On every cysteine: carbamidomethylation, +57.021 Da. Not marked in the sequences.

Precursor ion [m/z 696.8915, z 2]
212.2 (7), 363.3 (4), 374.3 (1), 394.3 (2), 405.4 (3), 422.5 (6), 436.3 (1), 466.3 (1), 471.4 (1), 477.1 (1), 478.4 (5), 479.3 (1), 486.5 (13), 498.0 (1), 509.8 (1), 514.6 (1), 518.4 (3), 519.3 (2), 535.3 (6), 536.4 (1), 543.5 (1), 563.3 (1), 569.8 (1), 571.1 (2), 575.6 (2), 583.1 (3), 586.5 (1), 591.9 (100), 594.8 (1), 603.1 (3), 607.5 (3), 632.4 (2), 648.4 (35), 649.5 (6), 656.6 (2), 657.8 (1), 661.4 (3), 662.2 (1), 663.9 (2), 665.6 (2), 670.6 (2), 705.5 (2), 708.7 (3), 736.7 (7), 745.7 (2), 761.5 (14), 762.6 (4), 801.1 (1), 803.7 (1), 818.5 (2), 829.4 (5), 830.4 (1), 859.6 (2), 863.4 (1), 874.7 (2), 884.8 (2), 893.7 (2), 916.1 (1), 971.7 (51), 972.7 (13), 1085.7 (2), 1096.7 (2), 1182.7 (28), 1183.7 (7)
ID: PIPNPLLGLDSTR
Estimated confidence: 99%
Close rivals: n/a
Calculated monoisotopic mass: 1391.7773 Da
Error: -6.3 ppm
Bonds covered: 7 of 12
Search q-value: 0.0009
Protein match: BerH2-scFv-hpRNase (B0AZK4)
Position in protein: 420-432
Order not fixed by the main ion series: P1-I2, P5-L6, G8-L9, S11-R13
Matched peaks: y3 at 363.3, y4 at 478.4, y6 at 648.4, y7 at 761.5, y9 at 971.7, y9^2 at 486.5, y10 at 1085.7, y11 at 1182.7, y11^2 at 591.9, b4 at 422.5, y11-H2O^2 at 583.1, b4-NH3 at 405.4, y4 13C at 479.3, y6 13C at 649.5, y7 13C at 762.6, y9 13C at 972.7, y11 13C at 1183.7

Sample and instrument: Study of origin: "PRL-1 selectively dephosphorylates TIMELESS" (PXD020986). Organism(s): Drosophila melanogaster. Proteins were digested with trypsin. Spectra were acquired by CID fragmentation; the instrument was LTQ Orbitrap Elite. MS2 resolution: low (0.5 m/z tolerance).